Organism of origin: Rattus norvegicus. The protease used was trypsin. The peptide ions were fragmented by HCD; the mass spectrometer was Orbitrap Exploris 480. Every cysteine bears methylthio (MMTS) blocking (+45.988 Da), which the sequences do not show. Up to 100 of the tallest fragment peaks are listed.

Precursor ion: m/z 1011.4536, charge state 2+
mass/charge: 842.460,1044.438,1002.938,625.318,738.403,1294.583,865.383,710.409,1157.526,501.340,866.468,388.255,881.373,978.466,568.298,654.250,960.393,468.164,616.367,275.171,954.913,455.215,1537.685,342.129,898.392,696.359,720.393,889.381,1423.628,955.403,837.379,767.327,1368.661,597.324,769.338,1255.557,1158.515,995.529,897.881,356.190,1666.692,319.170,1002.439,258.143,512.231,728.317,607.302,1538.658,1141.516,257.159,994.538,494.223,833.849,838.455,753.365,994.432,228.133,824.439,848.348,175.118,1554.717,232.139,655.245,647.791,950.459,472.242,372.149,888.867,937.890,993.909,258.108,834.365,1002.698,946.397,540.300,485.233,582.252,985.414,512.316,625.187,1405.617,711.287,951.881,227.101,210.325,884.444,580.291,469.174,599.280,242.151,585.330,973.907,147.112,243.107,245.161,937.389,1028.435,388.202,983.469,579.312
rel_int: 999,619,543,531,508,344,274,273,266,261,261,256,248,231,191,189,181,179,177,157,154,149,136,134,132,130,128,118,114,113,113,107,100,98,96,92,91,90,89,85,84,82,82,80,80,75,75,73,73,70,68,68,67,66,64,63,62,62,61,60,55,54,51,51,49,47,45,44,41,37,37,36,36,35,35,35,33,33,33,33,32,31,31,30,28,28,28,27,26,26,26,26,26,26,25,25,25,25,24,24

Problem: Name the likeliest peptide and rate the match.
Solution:
#1 LNQENEHIYNLWCSGR (confidence 99%)

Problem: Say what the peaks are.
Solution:
175.118: y1
228.133: b2
232.139: y2
243.107: int(NQ)
258.108: int(QE)
319.170: y3
356.190: b3
372.149: int(NQE)
468.164: y4
485.233: b4
582.252: b5-NH3
599.280: b5
647.791: y10++
654.250: y5
711.287: b6-NH3
728.317: b6
767.327: y6
769.338: y12++
833.849: y13++
837.379: a7
848.348: b7-NH3
865.383: b7
881.373: y7
888.867: y14-H2O++
889.381: y14-NH3++
897.881: y14++
946.397: y15-NH3++
950.459: a8
954.913: y15++
978.466: b8
1002.439: p-H2O++
1002.938: p-NH3++
1044.438: y8
1141.516: b9
1157.526: y9
1255.557: b10
1294.583: y10
1368.661: b11
1405.617: y11-H2O
1423.628: y11
1537.685: y12
1554.717: b12
1666.692: y13

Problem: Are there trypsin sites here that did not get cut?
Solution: The peptide contains none.

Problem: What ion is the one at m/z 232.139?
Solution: Peak m/z 232.139 -> y2: the last 2 residues (GR), charge 1+.

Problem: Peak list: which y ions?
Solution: y1, y2, y3, y4, y5, y6, y7, y8, y9, y10, y11, y12, y13, y14 and y15.